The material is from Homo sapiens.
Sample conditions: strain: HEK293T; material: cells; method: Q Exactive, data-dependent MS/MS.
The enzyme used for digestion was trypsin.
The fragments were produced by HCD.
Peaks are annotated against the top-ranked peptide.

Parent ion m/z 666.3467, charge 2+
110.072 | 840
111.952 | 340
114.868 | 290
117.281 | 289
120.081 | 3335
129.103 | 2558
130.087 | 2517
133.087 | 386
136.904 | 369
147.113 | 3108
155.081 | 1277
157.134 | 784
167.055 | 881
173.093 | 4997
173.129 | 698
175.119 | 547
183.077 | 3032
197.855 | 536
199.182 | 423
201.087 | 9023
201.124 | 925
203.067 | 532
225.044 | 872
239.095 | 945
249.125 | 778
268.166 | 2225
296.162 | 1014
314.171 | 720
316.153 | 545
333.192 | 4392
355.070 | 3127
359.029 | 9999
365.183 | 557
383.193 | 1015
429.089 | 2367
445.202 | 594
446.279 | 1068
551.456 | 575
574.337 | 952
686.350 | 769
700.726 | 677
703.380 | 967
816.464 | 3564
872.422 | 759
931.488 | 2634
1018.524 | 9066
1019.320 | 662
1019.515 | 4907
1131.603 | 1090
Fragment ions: 147.113 [y1 +K], 333.192 [y2 +W], 446.279 [y3 +L], 574.337 [y4 +Q], 703.380 [y5 +Q(+0.98)], 816.464 [y6 +L], 931.488 [y7 +D], 1018.524 [y8 +S], 1131.603 [y9 +I], 201.087 [b2 +EA], 314.171 [b3 +I], 129.103 [y1-H2O], 130.087 [y1-NH3], 686.350 [y5-NH3], 183.077 [b2-H2O], 296.162 [b3-H2O], 383.193 [b4-H2O], 173.093 [a2], 173.129 [int(IS-CO)], 201.124 [int(IS)], 203.067 [int(SD)], 316.153 [int(ISD)]
Hits:
  EAISDLQ(+0.98)QLWK (prob. 85%)
  EAISDLQQ(+0.98)LWK (prob. 10%)
The fragments leave the site open.
Mods: deamidation on Q7
Chemical formula: C60H94N14O20
Precursor mass error: +1.5 ppm
Explained intensity: 58%
Backbone bonds with an ion: 9 of 10
Precursor neutral mass: 1330.679 Da